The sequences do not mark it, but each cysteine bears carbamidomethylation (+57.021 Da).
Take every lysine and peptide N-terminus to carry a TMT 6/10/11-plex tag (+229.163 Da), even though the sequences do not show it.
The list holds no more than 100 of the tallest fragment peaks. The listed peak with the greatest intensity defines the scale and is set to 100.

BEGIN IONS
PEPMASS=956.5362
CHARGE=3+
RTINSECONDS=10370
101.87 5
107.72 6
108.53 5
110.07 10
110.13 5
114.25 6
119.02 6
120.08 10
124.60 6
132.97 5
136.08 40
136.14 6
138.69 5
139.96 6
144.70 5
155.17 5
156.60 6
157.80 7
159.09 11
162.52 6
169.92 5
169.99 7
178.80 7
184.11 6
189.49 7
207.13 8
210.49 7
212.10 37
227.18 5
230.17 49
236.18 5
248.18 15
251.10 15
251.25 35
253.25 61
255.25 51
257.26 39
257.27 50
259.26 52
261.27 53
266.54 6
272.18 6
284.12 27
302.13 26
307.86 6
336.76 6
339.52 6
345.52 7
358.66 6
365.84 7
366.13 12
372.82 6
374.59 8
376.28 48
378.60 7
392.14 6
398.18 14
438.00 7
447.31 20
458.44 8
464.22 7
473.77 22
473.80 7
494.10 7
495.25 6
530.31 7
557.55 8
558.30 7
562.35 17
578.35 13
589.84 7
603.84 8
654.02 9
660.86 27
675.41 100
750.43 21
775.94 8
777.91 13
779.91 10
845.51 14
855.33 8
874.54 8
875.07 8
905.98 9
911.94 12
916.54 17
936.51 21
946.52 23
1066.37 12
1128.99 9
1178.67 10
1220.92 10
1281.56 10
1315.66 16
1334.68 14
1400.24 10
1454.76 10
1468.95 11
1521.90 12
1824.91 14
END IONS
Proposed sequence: EKDDIFNYAVGGALAGLPMAK - firm, 99%
Modifications: only the fixed ones
Molecular formula: C122[13C]12H214N27[15N]3O36S
Matched intensity: 28%
Backbone bonds with an ion: 11 of 20
Protein's organism: Mytilus galloprovincialis
Neutral mass: 2866.587 Da
Stretches of unproven order: E1-D4, Y8-A9, V10-L14, G16-L17
Annotated peaks: 120.08 is imm(F); 136.08 is imm(Y); 230.17 is tag ion; 376.28 is y1+; 447.31 is y2+; 473.77 is b4++; 530.31 is b5++; 578.35 is y3+; 603.84 is b6++; 660.86 is b7++; 675.41 is y4+; 777.91 is b9++; 845.51 is y6+; 916.54 is y7+; 946.52 is b4+

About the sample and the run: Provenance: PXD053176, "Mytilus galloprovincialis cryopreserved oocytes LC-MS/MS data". Organism(s): Mytilus galloprovincialis. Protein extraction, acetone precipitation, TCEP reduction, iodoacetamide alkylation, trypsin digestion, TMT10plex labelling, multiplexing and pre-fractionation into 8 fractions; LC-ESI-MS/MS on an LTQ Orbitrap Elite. Experimental condition: material: oocytes; multiplexed conditions: seawater control, DMSO 1.5 M, ethylene glycol 1.5 M, each cryoprotectant with flash freezing or monitored slow freezing; fraction: 7. Proteins were digested with trypsin. For these measurements the instrument was LTQ Orbitrap Elite.